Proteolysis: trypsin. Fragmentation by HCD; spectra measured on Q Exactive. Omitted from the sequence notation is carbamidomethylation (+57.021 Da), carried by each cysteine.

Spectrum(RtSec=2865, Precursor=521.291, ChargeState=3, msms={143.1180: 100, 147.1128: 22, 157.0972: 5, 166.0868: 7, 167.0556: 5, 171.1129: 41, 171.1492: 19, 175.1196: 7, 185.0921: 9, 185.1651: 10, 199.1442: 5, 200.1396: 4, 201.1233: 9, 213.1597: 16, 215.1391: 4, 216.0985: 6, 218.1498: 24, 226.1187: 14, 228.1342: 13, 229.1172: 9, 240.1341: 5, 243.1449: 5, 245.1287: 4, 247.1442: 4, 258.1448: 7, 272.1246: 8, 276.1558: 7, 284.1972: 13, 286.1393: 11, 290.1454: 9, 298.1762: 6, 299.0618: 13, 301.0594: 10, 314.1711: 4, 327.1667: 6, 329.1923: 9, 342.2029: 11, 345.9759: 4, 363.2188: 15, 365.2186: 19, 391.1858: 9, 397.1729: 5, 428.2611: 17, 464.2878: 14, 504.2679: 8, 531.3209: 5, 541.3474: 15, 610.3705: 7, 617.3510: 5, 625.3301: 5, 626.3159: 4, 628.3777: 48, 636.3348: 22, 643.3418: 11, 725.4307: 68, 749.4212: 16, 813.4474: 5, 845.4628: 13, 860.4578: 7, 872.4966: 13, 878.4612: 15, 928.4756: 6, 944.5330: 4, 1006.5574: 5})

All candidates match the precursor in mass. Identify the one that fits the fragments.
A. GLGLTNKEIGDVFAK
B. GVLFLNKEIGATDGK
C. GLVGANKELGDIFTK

A
b and y ions that find a matching peak: 11 for A, 2 for B and 2 for C.

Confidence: firm, 99%
Fragment matches: 143.12: a2; 147.11: y1; 171.11: b2; 200.14: a3; 201.12: y2-NH3; 218.15: y2; 228.13: b3; 272.12: int. GDV; 284.20: int. LGL; 286.14: int. IGD; 365.22: y3; 464.29: y4; 636.33: y6; 749.42: y7; 813.45: b8; 860.46: y8-H2O; 878.46: y8; 1006.56: y9